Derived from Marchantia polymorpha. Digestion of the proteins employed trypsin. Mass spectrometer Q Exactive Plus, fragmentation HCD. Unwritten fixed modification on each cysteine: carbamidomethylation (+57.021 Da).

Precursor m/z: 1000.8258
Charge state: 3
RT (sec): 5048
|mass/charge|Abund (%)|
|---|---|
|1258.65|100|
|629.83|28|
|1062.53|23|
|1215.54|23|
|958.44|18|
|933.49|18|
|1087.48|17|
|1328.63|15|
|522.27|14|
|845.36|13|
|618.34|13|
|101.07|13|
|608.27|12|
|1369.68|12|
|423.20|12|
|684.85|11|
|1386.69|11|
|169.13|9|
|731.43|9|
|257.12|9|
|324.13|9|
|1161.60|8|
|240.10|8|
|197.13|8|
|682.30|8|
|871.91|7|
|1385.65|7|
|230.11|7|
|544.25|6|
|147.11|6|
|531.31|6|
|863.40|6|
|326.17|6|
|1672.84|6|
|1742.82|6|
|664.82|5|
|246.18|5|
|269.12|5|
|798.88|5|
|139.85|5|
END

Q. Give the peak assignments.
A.
y1 +K 147.11
y2 +V 246.18
y5 +GEV 531.31
y6 +S 618.34
y7 +I 731.43
y9 +SD 933.49
y10 +E 1062.53
y11 +V 1161.60
y12 +P 1258.65
y12^2+ 629.83
y16 1672.84
b3 +EGH 324.13
b4 +V 423.20
b5 +V 522.27
b6 +C 682.30
b7 +Y 845.36
b8 +L 958.44
b9 +E 1087.48
b9^2+ 544.25
b10 +Q 1215.54
b10^2+ 608.27
b11 +L 1328.63
b11^2+ 664.82
b12 +G 1385.65
b15 +TQQ 1742.82
b15^2+ 871.91
y13-NH3 1369.68
y13-H2O^2+ 684.85
b14-H2O^2+ 798.88
b15-NH3^2+ 863.40
internal PV-CO 169.13
internal PV 197.13
internal TQ 230.11
internal QQ 257.12
internal PVE 326.17
imm. Q 101.07

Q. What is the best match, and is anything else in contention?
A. {"EGHVVCYLEQLGTQQPVESDISGEVVK": 0.95}

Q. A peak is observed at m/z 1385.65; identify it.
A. That peak, m/z 1385.65, is b12: the first 12 residues (EGHVVCYLEQLG), charge 1+.

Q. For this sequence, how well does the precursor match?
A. The theoretical m/z is 1000.8255, which gives an error of +0.3 ppm.

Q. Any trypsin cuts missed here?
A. None were missed.